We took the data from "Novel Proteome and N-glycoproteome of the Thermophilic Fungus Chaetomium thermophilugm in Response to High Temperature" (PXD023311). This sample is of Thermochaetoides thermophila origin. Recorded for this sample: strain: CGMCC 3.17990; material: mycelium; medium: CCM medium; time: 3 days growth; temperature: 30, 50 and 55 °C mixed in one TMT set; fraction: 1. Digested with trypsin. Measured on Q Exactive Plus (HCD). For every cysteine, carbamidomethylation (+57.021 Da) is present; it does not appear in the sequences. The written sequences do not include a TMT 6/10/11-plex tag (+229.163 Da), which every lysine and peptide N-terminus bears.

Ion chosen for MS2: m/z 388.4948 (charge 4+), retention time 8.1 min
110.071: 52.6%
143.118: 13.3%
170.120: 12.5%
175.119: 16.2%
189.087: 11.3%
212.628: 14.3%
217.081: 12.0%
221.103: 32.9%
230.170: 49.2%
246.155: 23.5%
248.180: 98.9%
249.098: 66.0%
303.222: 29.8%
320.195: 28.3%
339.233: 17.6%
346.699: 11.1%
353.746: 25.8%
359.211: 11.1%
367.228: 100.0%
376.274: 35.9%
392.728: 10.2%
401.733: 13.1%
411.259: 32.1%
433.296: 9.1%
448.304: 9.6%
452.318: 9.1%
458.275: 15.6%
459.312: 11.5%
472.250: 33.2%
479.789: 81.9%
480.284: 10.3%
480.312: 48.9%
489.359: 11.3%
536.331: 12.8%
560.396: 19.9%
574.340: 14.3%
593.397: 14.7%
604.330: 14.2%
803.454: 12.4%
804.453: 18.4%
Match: HLLINTIALASR [high]
Formula: C67[13C]4H124N19[15N]O18
Calculated mass: 1549.9507 Da
Mass error: -0.4 ppm
Share of listed intensity explained: 40%
Protein match: Uncharacterized protein (CTHT_0003960, G0RZS0)
Protein positions: 2-13
Marked peaks:
  110.071 imm H
  175.119 y1
  230.170 whole tag
  339.233 a1
  353.746 b4++
  367.228 b1
  452.318 a2
  479.789 y9++
  480.312 b2
  536.331 y10++
  593.397 b3